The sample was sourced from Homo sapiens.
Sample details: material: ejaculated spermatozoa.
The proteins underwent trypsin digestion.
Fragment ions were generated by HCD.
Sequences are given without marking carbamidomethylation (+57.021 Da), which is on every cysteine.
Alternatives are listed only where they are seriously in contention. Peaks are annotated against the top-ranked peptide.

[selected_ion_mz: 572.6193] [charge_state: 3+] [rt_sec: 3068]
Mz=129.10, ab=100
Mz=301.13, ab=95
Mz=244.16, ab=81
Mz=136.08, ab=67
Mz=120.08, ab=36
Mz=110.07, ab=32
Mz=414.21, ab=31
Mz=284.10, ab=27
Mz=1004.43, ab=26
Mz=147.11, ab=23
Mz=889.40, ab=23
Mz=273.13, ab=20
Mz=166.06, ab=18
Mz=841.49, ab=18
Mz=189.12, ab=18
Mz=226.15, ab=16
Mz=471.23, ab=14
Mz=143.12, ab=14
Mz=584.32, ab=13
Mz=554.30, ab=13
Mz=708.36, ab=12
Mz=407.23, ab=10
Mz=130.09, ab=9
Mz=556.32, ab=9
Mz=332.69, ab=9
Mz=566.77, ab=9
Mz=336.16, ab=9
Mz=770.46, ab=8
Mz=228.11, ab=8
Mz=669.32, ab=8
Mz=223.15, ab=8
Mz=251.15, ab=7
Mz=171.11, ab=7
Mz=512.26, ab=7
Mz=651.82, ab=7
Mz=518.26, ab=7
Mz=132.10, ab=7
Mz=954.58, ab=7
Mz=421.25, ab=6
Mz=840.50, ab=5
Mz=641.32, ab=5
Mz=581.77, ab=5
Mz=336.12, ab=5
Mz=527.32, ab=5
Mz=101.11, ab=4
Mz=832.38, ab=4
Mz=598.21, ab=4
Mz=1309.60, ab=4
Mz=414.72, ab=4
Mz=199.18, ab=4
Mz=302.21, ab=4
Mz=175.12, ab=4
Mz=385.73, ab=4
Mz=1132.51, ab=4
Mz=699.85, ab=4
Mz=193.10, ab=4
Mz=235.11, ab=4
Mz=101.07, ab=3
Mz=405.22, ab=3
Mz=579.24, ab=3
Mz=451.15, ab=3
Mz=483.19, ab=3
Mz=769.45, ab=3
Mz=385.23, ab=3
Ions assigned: y_1 +K = 147.11, y_2 +P = 244.16, y_3 +Y = 407.23, y_4 +F = 554.30, y_5 +D = 669.32, y_6 +Y = 832.38, y_7 +G = 889.40, y_8 +N(+0.98) = 1004.43, y_9 +K = 1132.51, y_9 2+ = 566.77, y_11 2+ +GI = 651.82, y_12 2+ +I = 708.36, y_13 3+ +H = 518.26, b_2 +YH = 301.13, b_3 +I = 414.21, b_4 +G = 471.23, b_5 +I = 584.32, b_10 2+ = 581.77, y_1-H2O = 129.10, y_1-NH3 = 130.09, y_2-H2O = 226.15, y_12-NH3 2+ = 699.85, b_7-H2O 2+ = 405.22, a_2 = 273.13, a_5 = 556.32, IG-CO internal = 143.12, IG internal = 171.11, HI-CO internal = 223.15, HI internal = 251.15, N(+0.98)GY internal = 336.12, HIGI internal = 421.25, N(+0.98)GYD internal = 451.15, GYDF internal = 483.19, immonium K = 101.11, immonium H = 110.07, immonium F = 120.08, immonium Y = 136.08
Rank 1: YHIGIKN(+0.98)GYDFYPK (0.99)
Elemental formula: C83H114N18O22; Calculated monoisotopic mass: 1714.8355 Da; Error: +0.3 ppm; Explained intensity: 79%; Backbone bonds with an ion: 13 of 13; From protein: Tripeptidyl-peptidase 2 (TPP2, P29144); Position in protein: 110-123